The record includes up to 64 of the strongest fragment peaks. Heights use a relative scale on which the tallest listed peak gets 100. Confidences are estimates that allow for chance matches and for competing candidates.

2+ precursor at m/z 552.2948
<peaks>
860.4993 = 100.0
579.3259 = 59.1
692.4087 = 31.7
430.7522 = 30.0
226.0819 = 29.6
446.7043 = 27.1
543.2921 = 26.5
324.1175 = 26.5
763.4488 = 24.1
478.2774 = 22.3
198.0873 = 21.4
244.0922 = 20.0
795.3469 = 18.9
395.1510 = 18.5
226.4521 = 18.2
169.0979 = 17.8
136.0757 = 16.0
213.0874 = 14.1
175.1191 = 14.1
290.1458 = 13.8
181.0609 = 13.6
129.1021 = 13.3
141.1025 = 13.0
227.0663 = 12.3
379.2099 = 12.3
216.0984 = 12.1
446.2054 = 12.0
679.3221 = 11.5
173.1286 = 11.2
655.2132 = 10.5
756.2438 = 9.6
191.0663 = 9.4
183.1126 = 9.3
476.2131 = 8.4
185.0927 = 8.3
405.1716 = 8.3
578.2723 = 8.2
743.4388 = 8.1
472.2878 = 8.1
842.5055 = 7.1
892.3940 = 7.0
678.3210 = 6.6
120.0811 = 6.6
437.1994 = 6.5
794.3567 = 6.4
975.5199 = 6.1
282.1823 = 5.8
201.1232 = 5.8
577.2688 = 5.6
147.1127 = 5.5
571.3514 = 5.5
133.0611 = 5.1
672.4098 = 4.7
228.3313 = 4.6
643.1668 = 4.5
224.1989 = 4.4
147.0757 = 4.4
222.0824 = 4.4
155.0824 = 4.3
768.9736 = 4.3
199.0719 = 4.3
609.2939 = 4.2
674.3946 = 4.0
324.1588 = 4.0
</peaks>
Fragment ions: 175.1191 (y1+ +R), 379.2099 (y3+ +GF), 478.2774 (y4+ +V), 579.3259 (y5+ +T), 692.4087 (y6+ +L), 763.4488 (y7+ +A), 860.4993 (y8+ +P), 430.7522 (y8++), 975.5199 (y9+ +D), 244.0922 (b2+ +QD), 674.3946 (y6-H2O+), 226.0819 (b2-H2O+), 227.0663 (b2-NH3+), 324.1175 (b3-NH3+), 395.1510 (b4-NH3+), 609.2939 (b6-NH3+), 216.0984 (a2+), 543.2921 (precursor-H2O++), 141.1025 (int PA-CO), 169.0979 (int PA), 173.1286 (int TV-CO), 183.1126 (int TV-H2O), 185.0927 (int DP-CO), 201.1232 (int TV), 213.0874 (int DP), 282.1823 (int PAL), 120.0811 (immonium F)
Candidate: QDPALTVGFR 99%
Chemical formula: C49H78N14O15; Error: -1.9 ppm; Share of listed intensity explained: 62%; Observed mass: 1102.575 Da

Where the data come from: The digestion used trypsin. Mass spectrometer: orbitrap. Fragmentation method: HCD.